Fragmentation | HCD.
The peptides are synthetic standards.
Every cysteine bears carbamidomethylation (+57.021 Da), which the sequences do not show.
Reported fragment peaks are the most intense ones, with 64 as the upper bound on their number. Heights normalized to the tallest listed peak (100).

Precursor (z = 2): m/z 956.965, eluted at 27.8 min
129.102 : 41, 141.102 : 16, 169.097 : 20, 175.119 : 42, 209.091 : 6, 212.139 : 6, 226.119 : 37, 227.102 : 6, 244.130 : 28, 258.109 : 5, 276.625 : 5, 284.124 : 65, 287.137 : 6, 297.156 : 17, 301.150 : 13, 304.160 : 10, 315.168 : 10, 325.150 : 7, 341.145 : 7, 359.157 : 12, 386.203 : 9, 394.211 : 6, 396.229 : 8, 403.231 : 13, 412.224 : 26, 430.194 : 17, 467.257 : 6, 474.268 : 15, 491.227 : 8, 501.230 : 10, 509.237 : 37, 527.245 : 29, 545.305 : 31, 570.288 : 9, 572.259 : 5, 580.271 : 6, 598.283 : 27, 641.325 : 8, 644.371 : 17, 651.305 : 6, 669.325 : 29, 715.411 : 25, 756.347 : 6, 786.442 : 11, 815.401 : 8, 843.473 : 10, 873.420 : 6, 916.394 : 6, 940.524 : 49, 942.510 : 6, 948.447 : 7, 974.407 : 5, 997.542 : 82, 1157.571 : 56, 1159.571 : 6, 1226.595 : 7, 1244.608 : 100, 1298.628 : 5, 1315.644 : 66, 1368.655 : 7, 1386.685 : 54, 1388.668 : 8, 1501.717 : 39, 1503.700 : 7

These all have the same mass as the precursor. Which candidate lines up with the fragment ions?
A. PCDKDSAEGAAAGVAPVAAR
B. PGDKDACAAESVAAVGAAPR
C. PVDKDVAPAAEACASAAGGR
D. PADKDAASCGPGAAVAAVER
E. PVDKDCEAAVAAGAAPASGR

PADKDAASCGPGAAVAAVER, candidate D. Matching the b and y ions to the spectrum gives 1 for A, 1 for B, 1 for C, 25 for D and 1 for E.

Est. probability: 0.99
Fragment matches:
1244.608: y13
997.542: y11
1315.644: y14
284.124: b3
1157.571: y12
1386.685: y15
940.524: y10
175.119: y1
1501.717: y16
509.237: b5-H2O
226.119: int(PGA)
545.305: y5
527.245: b5
669.325: b7
244.130: int(DK)
598.283: b6
412.224: b4
715.411: y7
169.097: b2
430.194: int(ADKD)
644.371: y6
297.156: int(PGAA)
141.102: a2
474.268: y4
403.231: y3
359.157: int(DKD)
786.442: y8
315.168: int(ADK)
304.160: y2
843.473: y9
386.203: y3-NH3
570.288: y12-H2O^2+
815.401: y17^2+
641.325: a7
1226.595: y13-H2O
948.447: precursor-NH3^2+
1368.655: y15-H2O
394.211: b4-H2O
916.394: b9
287.137: y2-NH3
580.271: b6-H2O
756.347: b8
651.305: b7-H2O
258.109: int(DAA)
1298.628: y14-NH3